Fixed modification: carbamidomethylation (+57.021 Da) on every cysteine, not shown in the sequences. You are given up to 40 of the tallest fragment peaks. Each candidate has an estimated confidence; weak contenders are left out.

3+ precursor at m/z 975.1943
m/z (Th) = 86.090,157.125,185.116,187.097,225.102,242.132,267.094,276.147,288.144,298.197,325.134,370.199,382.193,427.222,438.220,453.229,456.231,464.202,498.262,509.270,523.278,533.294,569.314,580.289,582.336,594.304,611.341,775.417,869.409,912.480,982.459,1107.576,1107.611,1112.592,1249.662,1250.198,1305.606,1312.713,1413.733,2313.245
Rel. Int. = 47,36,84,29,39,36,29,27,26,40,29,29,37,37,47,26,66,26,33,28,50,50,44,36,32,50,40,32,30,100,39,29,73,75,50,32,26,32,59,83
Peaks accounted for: 533.29 is y4 | 775.42 is y6 | 912.48 is y7 | 1112.59 is y9 | 1413.73 is y12 | 1107.61 is y20++ | 2313.25 is y21 | 1249.66 is y23++ | 611.34 is b6 | 523.28 is b5-NH3
Putative IDs:
  IALQNAVSVSSLLLTTEATVHEIKEEK 90%
Modified residues: none
Chemical formula: C128H219N33O44
Calculated monoisotopic mass: 2922.5914 Da
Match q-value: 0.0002
Protein: Chaperonin GroEL (groEL, P42383)
Protein positions: 499-525
Taxon: Helicobacter pylori
Residues whose order the peaks leave open: I1-Q4, N5-A6, S8-T15, T16-A18, T19-V20, E22-I23, K24-K27

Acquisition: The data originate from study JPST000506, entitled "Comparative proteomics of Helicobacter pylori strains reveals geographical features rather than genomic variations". Sample conditions: organism: Helicobacter pylori. Cleaved with trypsin.